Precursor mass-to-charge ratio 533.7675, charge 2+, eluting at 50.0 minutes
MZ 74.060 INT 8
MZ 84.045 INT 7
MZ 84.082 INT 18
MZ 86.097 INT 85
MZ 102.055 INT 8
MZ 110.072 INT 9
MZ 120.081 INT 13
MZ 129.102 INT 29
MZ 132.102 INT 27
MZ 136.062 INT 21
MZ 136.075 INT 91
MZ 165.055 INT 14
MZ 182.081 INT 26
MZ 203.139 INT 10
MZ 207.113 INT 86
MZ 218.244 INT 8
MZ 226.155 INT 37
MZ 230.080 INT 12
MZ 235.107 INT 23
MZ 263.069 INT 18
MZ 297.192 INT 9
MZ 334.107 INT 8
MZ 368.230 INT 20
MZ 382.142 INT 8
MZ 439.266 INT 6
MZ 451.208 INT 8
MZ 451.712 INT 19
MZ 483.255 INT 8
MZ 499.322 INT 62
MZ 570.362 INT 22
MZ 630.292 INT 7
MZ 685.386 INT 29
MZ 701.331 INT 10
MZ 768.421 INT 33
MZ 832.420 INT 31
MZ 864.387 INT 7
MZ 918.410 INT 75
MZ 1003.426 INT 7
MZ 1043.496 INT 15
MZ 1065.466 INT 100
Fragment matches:
  132.102 y1
  203.139 y2
  499.322 y5
  570.362 y6
  685.386 y7
  832.420 y8
  235.107 b2
  382.142 b3
  864.387 b8
  768.421 y8-CH4SO
  918.410 b9-NH3
  207.113 a2
  226.155 int PK
  263.069 int M(+15.99)D
  297.192 int APK
  334.107 int M(+15.99)DA
  368.230 int APKA
  84.082 imm. K-NH3
  86.097 imm. L/I
  136.075 imm. Y
Matches:
1) AYM(+15.99)DAPKAAL - 99%
PTMs: oxidation on M3
Mass error: +3.7 ppm
Bond coverage: 6 of 9
Source protein: Protein shisa-5 (SHISA5, Q8N114)
Residues the ladder does not order: A1-Y2, P6-A8

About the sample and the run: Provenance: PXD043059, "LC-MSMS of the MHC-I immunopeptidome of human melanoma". Taxonomy: Homo sapiens. The sample: extract: MHC class I immunoprecipitated peptides. There was no protease digestion in this experiment. Instrument: orbitrap.